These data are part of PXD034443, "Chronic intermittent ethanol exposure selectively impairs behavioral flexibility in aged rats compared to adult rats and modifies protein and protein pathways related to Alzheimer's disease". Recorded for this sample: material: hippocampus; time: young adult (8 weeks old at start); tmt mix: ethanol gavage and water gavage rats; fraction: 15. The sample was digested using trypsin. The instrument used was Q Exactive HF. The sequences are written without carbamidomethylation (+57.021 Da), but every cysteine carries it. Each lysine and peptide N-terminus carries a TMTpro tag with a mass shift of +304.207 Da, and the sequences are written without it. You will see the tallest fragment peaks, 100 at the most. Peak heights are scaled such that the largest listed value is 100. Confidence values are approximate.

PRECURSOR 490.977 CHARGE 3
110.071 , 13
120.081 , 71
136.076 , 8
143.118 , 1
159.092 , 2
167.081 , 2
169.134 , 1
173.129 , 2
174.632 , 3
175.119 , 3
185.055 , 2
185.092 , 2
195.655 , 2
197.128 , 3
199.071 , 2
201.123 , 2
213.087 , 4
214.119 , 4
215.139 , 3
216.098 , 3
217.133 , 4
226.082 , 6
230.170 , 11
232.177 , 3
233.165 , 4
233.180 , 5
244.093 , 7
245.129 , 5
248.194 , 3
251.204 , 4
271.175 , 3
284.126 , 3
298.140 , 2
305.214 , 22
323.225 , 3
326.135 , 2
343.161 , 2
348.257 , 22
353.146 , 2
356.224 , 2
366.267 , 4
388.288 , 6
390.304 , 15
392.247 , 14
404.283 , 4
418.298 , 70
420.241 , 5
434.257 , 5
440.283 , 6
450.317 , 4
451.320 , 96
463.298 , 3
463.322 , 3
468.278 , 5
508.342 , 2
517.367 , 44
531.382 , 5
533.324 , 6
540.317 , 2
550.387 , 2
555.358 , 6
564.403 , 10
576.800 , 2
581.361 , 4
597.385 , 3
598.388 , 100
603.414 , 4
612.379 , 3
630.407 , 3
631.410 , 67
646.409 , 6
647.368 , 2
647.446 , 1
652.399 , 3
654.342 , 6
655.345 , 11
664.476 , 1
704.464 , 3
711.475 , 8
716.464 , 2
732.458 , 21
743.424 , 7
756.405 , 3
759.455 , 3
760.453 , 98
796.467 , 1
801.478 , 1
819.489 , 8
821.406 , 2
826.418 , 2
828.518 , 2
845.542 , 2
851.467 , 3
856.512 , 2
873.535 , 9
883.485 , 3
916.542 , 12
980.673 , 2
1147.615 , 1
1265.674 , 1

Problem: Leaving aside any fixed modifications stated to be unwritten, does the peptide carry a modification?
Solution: The answer is no.

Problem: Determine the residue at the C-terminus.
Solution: K, that is, lysine.

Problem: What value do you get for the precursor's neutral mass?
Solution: 1469.909 Da, which is the difference m/z − 1.00728 multiplied by 3.

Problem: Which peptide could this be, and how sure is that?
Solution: IVNELFK
Assignment confidence: almost certain
Other contenders: -

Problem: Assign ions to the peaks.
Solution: F immonium 120.081, internal VN 214.119, internal NE-CO 216.098, internal NE-H2O 226.082, internal NE 244.093, intact tag 305.214, internal VNE 343.161, a1+ 390.304, b1+ 418.298, y1+ 451.320, b2+ 517.367, y2-NH3+ 581.361, y2+ 598.388, a3+ 603.414, b3+ 631.410, y3+ 711.475, a4+ 732.458, b4-NH3+ 743.424, b4+ 760.453, a5+ 845.542, b5-NH3+ 856.512, b5+ 873.535

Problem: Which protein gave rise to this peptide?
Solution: UBX domain-containing protein 2B (Ubxn2b, P0C627), residues 84 to 90.

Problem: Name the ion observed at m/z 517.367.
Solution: The signal at m/z 517.367 is annotated b2+: the first 2 residues (IV), charge 1+.

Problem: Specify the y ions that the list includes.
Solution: y1, y2 and y3.